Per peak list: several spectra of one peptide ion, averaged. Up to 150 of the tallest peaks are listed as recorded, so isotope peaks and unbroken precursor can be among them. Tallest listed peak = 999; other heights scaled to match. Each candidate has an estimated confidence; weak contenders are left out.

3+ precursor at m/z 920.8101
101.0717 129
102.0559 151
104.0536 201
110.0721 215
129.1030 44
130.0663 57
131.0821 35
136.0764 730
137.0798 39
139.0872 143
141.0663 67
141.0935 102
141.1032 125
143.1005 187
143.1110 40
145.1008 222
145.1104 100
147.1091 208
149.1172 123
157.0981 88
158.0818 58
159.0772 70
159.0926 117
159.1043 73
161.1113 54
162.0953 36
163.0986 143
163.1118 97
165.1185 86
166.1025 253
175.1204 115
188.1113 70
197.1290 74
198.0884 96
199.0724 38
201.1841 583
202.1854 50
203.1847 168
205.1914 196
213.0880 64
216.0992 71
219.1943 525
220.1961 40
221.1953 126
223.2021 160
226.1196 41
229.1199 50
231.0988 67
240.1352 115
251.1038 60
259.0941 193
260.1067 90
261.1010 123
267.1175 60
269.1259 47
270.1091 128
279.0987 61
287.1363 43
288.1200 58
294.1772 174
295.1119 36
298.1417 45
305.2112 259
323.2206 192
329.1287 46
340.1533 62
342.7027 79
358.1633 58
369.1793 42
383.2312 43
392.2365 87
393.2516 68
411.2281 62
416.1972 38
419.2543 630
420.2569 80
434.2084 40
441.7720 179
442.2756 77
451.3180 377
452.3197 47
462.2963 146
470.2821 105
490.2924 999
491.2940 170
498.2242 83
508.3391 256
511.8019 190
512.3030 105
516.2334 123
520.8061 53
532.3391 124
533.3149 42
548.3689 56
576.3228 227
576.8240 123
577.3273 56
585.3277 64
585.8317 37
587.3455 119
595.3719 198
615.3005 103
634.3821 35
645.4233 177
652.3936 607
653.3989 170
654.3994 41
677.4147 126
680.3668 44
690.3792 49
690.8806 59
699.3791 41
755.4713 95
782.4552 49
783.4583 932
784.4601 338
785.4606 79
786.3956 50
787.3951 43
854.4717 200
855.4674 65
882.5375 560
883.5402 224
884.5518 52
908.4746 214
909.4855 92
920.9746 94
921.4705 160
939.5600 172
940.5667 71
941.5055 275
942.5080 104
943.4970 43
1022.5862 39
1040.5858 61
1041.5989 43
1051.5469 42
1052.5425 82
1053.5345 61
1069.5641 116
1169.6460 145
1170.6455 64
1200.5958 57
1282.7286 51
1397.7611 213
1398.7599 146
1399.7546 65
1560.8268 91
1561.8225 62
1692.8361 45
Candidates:
  [iTRAQ8plex]-NAPPVVGTELDYMQSAMGSGK[iTRAQ8plex], probability 99%
PTMs: an iTRAQ 8-plex tag on the N-terminus and an iTRAQ 8-plex tag on K21
Intensity explained: 57%
Bond coverage: 17 of 20
Protein: dTDP-4-amino-4,6-dideoxygalactose transaminase (wecE, P27833)
Organism: Escherichia coli
Order not shown by the fragments: P4-V5, T8-E9, A16-M17
Marked peaks: 101.0717: Imm-Q; 102.0559: Imm-E; 104.0536: Imm-M; 129.1030: internal VG-CO; 131.0821: internal GT-CO; 136.0764: Imm-Y; 137.0798: Imm-Y 13C; 141.0663: internal GT-H2O; 157.0981: internal VG; 159.0772: internal GT; 197.1290: internal PV; 198.0884: internal QS-H2O; 213.0880: internal TE-H2O; 216.0992: internal QS; 229.1199: internal LD; 231.0988: internal TE; 251.1038: internal DY-CO; 260.1067: internal MQ; 267.1175: internal YM-CO; 269.1259: internal QSA-H2O; 270.1091: internal GTE-H2O; 279.0987: internal DY; 287.1363: internal QSA; 288.1200: internal GTE; 294.1772: internal PPV; 295.1119: internal YM; 305.2112: cleaved tag; 340.1533: internal ELD-H2O; 358.1633: internal ELD; 393.2516: internal PPVV; 419.2543: b1+; 420.2569: b1+ 13C; 451.3180: y1+; 452.3197: y1+ 13C; 462.2963: a2+; 490.2924: b2+; 491.2940: b2+ 13C; 508.3391: y2+; 587.3455: b3+; 595.3719: y3+; 634.3821: y4-H2O+; 652.3936: y4+; 653.3989: y4+ 13C; 654.3994: y4+ 13C2; 755.4713: a5+; 783.4583: b5+; 784.4601: b5+ 13C; 785.4606: b5+ 13C2; 854.4717: y6+; 855.4674: y6+ 13C; 882.5375: b6+; 883.5402: b6+ 13C; 884.5518: b6+ 13C2; 939.5600: b7+; 940.5667: b7+ 13C; 941.5055: y7+; 942.5080: y7+ 13C; 943.4970: y7+ 13C2; 1022.5862: b8-H2O+; 1051.5469: y8-H2O+; 1052.5425: y8-NH3+; 1053.5345: y8-NH3+ 13C; 1069.5641: y8+; 1169.6460: b9+; 1170.6455: b9+ 13C; 1200.5958: y9+; 1282.7286: b10+; 1397.7611: b11+; 1398.7599: b11+ 13C; 1399.7546: b11+ 13C2; 1560.8268: b12+; 1561.8225: b12+ 13C

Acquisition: The sample comes from Escherichia coli. The peptide ions were fragmented by HCD.